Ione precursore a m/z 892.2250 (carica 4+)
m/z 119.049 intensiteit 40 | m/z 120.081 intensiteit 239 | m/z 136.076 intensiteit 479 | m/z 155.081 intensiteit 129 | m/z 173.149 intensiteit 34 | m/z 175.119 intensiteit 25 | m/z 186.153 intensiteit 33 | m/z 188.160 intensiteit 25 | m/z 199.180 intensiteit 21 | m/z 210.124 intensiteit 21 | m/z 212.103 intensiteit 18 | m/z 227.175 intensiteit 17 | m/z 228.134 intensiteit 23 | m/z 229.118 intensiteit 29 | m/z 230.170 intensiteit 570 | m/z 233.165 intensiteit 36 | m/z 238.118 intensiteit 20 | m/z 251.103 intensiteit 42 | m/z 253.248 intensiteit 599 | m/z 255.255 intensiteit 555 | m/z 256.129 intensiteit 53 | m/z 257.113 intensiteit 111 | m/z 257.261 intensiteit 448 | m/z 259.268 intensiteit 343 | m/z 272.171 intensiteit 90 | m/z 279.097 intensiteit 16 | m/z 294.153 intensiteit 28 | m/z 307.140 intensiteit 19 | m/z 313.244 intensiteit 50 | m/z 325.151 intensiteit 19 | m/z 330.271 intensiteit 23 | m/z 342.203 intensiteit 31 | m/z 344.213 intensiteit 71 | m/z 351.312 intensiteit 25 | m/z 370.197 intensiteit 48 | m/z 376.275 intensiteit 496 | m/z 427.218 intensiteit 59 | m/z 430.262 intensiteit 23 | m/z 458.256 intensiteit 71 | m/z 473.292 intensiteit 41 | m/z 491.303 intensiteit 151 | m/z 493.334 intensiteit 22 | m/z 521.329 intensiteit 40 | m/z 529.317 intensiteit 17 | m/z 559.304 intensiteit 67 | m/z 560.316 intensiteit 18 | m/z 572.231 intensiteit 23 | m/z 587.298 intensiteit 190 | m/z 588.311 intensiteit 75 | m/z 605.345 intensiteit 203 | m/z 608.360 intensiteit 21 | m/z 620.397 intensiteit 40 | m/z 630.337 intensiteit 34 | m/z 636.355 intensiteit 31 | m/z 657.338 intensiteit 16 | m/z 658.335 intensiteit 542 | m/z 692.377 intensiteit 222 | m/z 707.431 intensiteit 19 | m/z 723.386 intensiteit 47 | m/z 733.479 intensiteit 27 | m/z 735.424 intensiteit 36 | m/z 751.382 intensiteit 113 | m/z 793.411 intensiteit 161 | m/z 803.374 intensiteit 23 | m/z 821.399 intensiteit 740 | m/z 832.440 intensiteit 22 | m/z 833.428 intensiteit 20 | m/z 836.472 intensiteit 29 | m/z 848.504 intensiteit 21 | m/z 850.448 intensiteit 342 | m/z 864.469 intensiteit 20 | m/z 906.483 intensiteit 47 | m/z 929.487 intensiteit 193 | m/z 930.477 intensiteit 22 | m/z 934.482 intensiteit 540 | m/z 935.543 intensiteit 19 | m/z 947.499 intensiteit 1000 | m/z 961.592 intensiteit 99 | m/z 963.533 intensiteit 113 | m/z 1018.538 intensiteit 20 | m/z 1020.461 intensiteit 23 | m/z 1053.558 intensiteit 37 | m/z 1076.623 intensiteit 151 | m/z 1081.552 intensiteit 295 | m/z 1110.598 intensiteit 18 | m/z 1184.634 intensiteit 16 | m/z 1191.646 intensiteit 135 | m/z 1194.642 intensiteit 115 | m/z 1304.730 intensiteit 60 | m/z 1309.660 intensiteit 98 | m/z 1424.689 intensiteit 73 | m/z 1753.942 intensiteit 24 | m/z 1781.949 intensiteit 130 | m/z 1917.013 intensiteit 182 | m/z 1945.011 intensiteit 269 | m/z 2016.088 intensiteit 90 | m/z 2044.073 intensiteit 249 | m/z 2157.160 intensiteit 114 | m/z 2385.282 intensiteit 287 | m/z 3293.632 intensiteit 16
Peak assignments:
120.081	imm F
136.076	imm Y
155.081	internal PG
199.180	internal LL-CO
227.175	internal LL
229.118	internal IN[Deamidated]
230.170	whole tag
238.118	internal PGT-H2O
251.103	internal DY-CO
256.129	internal PGT
279.097	internal DY
342.203	internal LLD
344.213	b1
376.275	y1
430.262	a2
458.256	b2
473.292	y2-H2O
491.303	y2
493.334	internal K[TMT6plex]Y-CO
521.329	internal K[TMT6plex]Y
559.304	a3
572.231	internal PGTSND
587.298	b3
605.345	y3
620.397	internal K[TMT6plex]YV
630.337	a4
636.355	internal DK[TMT6plex]Y
658.335	b4
692.377	y4
733.479	internal K[TMT6plex]YVL
735.424	internal DK[TMT6plex]YV
751.382	internal N[Deamidated]DK[TMT6plex]Y
821.399	b5
832.440	y6-H2O
833.428	y6-NH3
850.448	y6
906.483	a6
929.487	y7-H2O
930.477	y7-NH3
934.482	b6
947.499	y7
1018.538	y8
1053.558	a7
1081.552	b7
1184.634	b16-NH3²⁺
1194.642	b8
1309.660	b9
1424.689	b10
1753.942	a11
1781.949	b11
1917.013	a12
1945.011	b12
2016.088	a13
2044.073	b13
2157.160	b14
2385.282	b16
Leading candidate: [TMT6plex]-NNEAYLFIN[Deamidated]DK[TMT6plex]YVLLDYAPGTSNDK[TMT6plex]
Reliability: secure
Mods: a TMT 6/10/11-plex tag on the N-terminus, deamidation on N9, a TMT 6/10/11-plex tag on K11 and a TMT 6/10/11-plex tag on K25; Chemical formula: C154[13C]12H252N33[15N]3O50; Bonds covered: 22 of 24; Measured neutral mass: 3564.871 Da; Stretches of unproven order: L15-D16, G20-T21

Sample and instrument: Biological source: Lathyrus oleraceus subsp. oleraceus. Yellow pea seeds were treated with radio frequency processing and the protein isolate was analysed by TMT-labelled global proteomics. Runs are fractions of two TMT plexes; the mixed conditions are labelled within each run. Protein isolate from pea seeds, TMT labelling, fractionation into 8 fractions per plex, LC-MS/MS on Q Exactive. Experimental condition: material: seed protein isolate. The digest was prepared with trypsin. Instrument = Q Exactive.